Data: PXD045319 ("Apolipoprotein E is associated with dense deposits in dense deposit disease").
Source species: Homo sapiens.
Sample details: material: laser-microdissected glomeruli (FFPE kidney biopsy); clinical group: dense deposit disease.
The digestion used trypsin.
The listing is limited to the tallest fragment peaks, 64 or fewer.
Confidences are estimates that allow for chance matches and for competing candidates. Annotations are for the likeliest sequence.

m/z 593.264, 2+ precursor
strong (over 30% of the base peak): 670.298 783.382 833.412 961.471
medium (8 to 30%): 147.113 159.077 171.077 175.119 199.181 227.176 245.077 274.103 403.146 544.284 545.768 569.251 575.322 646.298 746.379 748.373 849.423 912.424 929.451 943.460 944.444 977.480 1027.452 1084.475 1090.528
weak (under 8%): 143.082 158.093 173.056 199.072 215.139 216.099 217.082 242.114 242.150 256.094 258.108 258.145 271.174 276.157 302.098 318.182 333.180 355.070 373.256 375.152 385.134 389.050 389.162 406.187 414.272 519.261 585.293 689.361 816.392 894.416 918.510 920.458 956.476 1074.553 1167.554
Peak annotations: y1 +R = 175.119 | y3 +QC = 406.187 | y4 +Y = 569.251 | y5 +T = 670.298 | y6 +I = 783.382 | y7 +E = 912.424 | y8 +D = 1027.452 | y9 +G = 1084.475 | b2 +TG = 159.077 | b3 +D = 274.103 | b4 +E = 403.146 | y1-NH3 = 158.093 | y3-NH3 = 389.162 | y7-H2O = 894.416 | b3-H2O = 256.094 | b4-H2O = 385.134 | a4 = 375.152 | int GD = 173.056 | int IT = 215.139 | int DE-CO = 217.082 | int DE = 245.077 | int GDE = 302.098
ID: TGDEITYQCR 99%
Mods: none
Intensity explained: 47%
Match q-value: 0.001
From protein: Complement factor H (CFH, P08603)
Location: 286-295
Measured neutral mass: 1184.513 Da
Stretches of unproven order: Q8-C9